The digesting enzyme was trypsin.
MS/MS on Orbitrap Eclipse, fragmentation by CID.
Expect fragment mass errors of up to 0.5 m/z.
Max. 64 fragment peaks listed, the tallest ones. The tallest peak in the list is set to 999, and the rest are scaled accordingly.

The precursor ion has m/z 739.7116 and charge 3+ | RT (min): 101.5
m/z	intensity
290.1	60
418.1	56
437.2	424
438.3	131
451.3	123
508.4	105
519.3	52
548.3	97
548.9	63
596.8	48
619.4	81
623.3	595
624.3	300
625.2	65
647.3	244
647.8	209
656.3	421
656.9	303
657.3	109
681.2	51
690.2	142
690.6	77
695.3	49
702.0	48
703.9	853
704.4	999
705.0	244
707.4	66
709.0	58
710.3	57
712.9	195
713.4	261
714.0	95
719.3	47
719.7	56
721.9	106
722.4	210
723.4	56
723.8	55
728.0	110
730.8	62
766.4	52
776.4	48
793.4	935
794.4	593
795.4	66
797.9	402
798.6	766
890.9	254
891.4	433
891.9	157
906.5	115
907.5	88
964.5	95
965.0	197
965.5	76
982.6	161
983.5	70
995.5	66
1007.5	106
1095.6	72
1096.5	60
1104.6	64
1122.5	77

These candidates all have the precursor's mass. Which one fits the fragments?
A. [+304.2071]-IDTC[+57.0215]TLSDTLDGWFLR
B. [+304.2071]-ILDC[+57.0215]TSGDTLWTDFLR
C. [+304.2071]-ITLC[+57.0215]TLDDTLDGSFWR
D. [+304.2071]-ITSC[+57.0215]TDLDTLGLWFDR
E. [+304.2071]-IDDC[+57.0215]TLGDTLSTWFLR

Choice D ([+304.2071]-ITSC[+57.0215]TDLDTLGLWFDR).

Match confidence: 99%
Peak assignments: 290.1 [y2], 418.1 [b1], 437.2 [y3], 438.3 [y3 13C], 519.3 [b2], 548.3 [b7²⁺], 596.8 [b8-H2O²⁺], 623.3 [y4], 624.3 [y4 13C], 647.3 [b9-H2O²⁺], 656.3 [b9²⁺], 703.9 [b10-H2O²⁺], 712.9 [b10²⁺], 719.3 [y5-NH3], 766.4 [b4], 776.4 [y6-NH3], 793.4 [y6], 794.4 [y6 13C], 797.9 [b12²⁺], 891.4 [b13²⁺], 906.5 [y7], 964.5 [b14²⁺ or b6-H2O], 982.6 [b6], 983.5 [b6 13C], 1007.5 [y8], 1095.6 [b7], 1096.5 [b7 13C], 1104.6 [y9-H2O], 1122.5 [y9]